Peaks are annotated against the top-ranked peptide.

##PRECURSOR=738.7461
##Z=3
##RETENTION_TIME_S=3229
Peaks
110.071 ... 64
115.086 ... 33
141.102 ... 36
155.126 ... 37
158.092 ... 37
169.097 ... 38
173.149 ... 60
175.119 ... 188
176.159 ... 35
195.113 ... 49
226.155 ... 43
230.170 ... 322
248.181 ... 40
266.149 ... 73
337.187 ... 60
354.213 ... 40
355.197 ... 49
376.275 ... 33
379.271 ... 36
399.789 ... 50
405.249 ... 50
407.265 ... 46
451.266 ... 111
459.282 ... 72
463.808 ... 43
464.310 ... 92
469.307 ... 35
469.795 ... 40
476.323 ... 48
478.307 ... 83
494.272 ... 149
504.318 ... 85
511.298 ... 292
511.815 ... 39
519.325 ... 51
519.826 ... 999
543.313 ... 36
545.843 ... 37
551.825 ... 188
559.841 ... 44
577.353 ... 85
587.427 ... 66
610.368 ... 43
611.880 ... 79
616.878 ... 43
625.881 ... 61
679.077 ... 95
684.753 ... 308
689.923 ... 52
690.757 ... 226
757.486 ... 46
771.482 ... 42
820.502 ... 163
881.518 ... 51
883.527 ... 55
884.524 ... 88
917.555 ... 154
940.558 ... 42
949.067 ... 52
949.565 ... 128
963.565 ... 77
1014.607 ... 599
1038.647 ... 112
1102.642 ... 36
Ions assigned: 175.119 [y1+] | 511.298 [y5+] | 610.368 [y6+] | 820.502 [y8+] | 917.555 [y9+] | 459.282 [y9++] | 1014.607 [y10+] | 158.092 [y1-NH3+] | 494.272 [y5-NH3+] | 469.307 [b2-CH4SO+] | 1102.642 [b5-H3PO4+] | 551.825 [b5-H3PO4++] | 266.149 [int. PPA] | 337.187 [int. PPAA] | 405.249 [int. PPPL] | 407.265 [int. PPLV] | 504.318 [int. PPPLV] | 230.170 [cleaved tag]
Rank 1: [+229.1629]-M[+15.9949]RK[+229.1629]ET[+79.9663]PPPLVPPAAR
Chance of being right: 90%
Modifications: a TMT 6/10/11-plex tag on the N-terminus, oxidation on M1, a TMT 6/10/11-plex tag on K3 and phosphorylation on T5
Monoisotopic mass: 2213.2161 Da
Mass error: +0.1 ppm
Share of listed intensity explained: 39%
Bonds covered: 6 of 14
Source protein: Methylosome protein WDR77 (WDR77, Q9BQA1)
Protein's organism: Homo sapiens
Precursor neutral mass: 2213.216 Da

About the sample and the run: This sample is of Homo sapiens origin. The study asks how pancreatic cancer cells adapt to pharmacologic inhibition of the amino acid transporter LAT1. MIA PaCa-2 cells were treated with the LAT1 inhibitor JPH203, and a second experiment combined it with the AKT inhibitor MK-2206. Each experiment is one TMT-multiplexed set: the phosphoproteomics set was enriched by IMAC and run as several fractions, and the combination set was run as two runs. The protease used was trypsin. For these measurements the instrument was Q Exactive.